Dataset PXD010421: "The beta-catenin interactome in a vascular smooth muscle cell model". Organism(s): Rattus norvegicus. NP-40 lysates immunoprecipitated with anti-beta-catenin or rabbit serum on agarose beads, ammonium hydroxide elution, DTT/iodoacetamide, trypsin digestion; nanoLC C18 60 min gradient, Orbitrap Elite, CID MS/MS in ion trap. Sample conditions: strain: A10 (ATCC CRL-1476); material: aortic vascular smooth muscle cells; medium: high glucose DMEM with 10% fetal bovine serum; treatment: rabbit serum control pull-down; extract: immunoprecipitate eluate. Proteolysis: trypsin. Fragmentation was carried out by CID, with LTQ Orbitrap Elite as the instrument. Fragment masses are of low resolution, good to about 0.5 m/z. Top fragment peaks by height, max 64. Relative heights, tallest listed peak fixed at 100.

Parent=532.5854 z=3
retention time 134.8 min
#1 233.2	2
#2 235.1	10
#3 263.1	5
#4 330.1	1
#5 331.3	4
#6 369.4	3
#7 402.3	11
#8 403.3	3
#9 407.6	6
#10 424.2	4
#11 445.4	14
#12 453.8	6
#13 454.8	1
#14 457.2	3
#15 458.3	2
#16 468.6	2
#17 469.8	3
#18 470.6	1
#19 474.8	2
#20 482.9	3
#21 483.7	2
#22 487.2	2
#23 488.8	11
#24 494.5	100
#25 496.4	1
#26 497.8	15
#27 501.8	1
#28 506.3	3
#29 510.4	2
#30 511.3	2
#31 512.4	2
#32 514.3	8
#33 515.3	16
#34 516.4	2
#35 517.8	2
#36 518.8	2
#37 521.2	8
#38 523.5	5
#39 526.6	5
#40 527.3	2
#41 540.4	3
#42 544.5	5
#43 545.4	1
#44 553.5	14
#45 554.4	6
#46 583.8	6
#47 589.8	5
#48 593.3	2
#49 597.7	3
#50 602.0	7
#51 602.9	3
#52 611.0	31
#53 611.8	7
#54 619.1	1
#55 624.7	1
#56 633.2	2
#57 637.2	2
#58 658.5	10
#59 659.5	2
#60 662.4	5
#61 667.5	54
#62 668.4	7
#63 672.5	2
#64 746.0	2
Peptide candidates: {"DFLDEYIFLAVGR and a calcium ion in place of two protons (+37.947 Da), position not fixed by the fragments": 0.90}
Fragment ions: {"a2": 235.1, "b2": 263.1, "y3": 331.3, "y4": 402.3, "y4 13C": 403.3, "y8 2+": 469.8, "y5": 515.3, "y5 13C": 516.4, "y9 2+": 553.5, "y10 2+": 611.0, "y11-H2O 2+": 658.5, "y6": 662.4, "y11 2+": 667.5}